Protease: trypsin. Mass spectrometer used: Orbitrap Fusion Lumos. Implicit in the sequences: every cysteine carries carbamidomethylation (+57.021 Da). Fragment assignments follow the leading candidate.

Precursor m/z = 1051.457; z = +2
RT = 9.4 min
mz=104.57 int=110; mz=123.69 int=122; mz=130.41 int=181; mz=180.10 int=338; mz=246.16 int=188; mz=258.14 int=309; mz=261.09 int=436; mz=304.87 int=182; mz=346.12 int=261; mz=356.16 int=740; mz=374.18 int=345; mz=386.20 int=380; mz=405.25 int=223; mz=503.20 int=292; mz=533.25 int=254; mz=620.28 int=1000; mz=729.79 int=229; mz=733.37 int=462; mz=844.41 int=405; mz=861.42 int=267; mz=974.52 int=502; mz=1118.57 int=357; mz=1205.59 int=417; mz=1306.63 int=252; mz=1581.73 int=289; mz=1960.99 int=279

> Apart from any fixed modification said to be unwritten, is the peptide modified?
Yes. On the peptide: oxidation on M4.

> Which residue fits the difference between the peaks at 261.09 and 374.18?
That is a gap of 113.09, so it matches leucine or isoleucine (L/I) (residue mass 113.08).

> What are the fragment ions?
533.25 y4 | 620.28 y5 +S | 733.37 y6 +L | 861.42 y7 +Q | 974.52 y8 +I | 1118.57 y10 +GS | 1205.59 y11 +S | 1306.63 y12 +T | 1581.73 y14 +CD | 261.09 b2 +EM | 374.18 b3 +L | 258.14 y2-NH3 | 386.20 y3-H2O | 844.41 y7-NH3 | 356.16 b3-H2O | 503.20 b4-H2O | 346.12 int. SEE

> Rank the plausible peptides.
EMLM[Oxidation]CDTSGSIQLSEEQK
Reliability: high, 99%

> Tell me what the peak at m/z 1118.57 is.
Assignment for m/z 1118.57: y10, i.e. the last 10 residues (GSIQLSEEQK), charge 1+.

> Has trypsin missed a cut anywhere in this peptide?
Zero missed sites.

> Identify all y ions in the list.
y4, y5, y6, y7, y8, y10, y11, y12 and y14.

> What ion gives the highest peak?
The annotation at m/z 620.28 is y5, which stands for the last 5 residues (SEEQK), charge 1+.